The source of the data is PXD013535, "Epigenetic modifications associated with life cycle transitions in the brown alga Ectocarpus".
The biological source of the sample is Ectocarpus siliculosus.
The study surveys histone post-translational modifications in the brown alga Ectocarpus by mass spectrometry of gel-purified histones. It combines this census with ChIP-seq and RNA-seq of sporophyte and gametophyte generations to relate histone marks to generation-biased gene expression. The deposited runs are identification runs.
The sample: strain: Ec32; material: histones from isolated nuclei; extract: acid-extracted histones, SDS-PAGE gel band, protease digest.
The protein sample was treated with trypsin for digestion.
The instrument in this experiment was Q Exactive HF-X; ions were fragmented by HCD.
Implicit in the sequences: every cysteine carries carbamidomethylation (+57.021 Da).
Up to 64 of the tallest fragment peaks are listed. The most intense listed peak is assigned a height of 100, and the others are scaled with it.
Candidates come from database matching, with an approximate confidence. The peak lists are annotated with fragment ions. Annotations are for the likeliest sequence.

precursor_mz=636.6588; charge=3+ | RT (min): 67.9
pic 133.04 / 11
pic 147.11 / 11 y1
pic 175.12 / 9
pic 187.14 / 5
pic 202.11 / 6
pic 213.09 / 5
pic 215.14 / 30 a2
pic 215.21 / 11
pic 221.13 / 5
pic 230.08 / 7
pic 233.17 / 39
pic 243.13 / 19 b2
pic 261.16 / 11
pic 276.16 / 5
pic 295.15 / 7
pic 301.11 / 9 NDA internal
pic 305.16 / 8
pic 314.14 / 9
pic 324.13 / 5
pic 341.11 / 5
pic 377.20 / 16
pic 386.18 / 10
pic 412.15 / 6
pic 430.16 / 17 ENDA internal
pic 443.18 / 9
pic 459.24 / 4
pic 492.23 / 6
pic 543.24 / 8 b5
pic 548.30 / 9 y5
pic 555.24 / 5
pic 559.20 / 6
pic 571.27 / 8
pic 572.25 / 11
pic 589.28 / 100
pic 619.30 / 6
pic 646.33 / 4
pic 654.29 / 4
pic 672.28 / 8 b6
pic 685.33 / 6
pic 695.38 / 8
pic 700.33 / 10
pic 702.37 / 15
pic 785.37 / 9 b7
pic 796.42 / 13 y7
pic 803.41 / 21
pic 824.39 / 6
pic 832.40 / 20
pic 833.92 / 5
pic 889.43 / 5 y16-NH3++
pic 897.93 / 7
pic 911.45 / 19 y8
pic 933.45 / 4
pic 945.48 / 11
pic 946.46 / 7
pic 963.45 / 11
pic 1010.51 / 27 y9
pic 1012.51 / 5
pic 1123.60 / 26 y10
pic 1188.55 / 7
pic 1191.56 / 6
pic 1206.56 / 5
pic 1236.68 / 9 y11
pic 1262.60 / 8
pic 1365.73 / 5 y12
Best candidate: IENDAEIIVDTFGDKTK [confident, 99%]
Monoisotopic mass: 1906.9524 Da | Precursor error: +1.1 ppm | Share of listed intensity explained: 31% | Bond coverage: 9 of 16 | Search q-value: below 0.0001 | Source protein: ADF-H domain-containing protein (Esi_0349_0021, D7FYP5) | Neutral mass: 1906.955 Da | Order not shown by the fragments: I1-E2, N3-A5, T11-F12, G13-T16
Looks chimeric with: LFTFHADICTLPDTEK, 3+, precursor 636.64. Ions: b2 261.16, y2 276.16, y3 377.20, y4 492.23, y5 589.28, b5 646.33, y6 702.37, y7 803.41, b7 832.40, b8 945.48, y8 963.45, y10 1191.56, b10 1206.56, y11 1262.60